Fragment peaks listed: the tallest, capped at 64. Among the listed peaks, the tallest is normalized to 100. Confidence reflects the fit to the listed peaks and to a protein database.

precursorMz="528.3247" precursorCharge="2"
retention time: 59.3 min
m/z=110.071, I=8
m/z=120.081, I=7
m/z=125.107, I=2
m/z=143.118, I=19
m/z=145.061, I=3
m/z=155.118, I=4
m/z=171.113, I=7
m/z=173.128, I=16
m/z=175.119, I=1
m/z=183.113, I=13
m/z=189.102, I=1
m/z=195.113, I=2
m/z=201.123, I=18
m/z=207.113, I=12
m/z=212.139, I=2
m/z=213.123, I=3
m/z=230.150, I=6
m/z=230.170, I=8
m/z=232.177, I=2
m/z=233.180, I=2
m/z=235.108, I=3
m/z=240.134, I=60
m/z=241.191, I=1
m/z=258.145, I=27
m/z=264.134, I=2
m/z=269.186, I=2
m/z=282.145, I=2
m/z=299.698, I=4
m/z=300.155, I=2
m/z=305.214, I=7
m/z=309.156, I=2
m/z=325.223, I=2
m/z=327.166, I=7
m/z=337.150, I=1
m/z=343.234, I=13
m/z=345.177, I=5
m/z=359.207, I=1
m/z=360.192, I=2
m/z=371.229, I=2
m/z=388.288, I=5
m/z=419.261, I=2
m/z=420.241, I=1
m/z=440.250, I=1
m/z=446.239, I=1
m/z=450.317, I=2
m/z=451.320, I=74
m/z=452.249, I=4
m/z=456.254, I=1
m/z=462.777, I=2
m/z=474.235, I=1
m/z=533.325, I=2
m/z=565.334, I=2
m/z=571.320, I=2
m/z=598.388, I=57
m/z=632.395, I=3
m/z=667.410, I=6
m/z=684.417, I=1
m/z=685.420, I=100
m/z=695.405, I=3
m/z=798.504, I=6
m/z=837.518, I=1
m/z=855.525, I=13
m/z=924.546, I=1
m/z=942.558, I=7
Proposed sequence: LSGLSFK[TMTpro]
Certainty: 99%
Alternative assignments: -
Modifications: a TMTpro tag on K7
Elemental formula: C43[13C]7H83N9[15N]2O13
Theoretical neutral mass: 1054.6347 Da
Mass error: +0.1 ppm
Intensity explained: 84%
Bond coverage: 6 of 6
Protein: MARCKS-related protein (Marcksl1, Q9EPH2)
Residues: 100-106
Precursor neutral mass: 1054.635 Da
Residues whose order the peaks leave open: none
Fragment matches:
| m/z | ion |
|---|---|
| 451.320 | y1 |
| 598.388 | y2 |
| 685.420 | y3 |
| 798.504 | y4 |
| 855.525 | y5 |
| 942.558 | y6 |
| 201.123 | b2 |
| 258.145 | b3 |
| 371.229 | b4 |
| 667.410 | y3-H2O |
| 837.518 | y5-H2O |
| 419.261 | y5-H2O 2+ |
| 924.546 | y6-H2O |
| 462.777 | y6-H2O 2+ |
| 183.113 | b2-H2O |
| 240.134 | b3-H2O |
| 440.250 | b5-H2O |
| 173.128 | a2 |
| 230.150 | a3 |
| 343.234 | a4 |
| 143.118 | internal GL-CO |
| 145.061 | internal SG |
| 171.113 | internal GL |
| 207.113 | internal SF-CO |
| 235.108 | internal SF |
| 345.177 | internal SGLS |
| 120.081 | imm(F) |
| 305.214 | intact tag |

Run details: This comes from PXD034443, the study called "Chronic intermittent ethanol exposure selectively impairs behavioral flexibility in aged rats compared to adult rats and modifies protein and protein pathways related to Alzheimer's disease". The sample under study is from Rattus norvegicus. Proteins were digested with trypsin. The measurements were made on Q Exactive HF.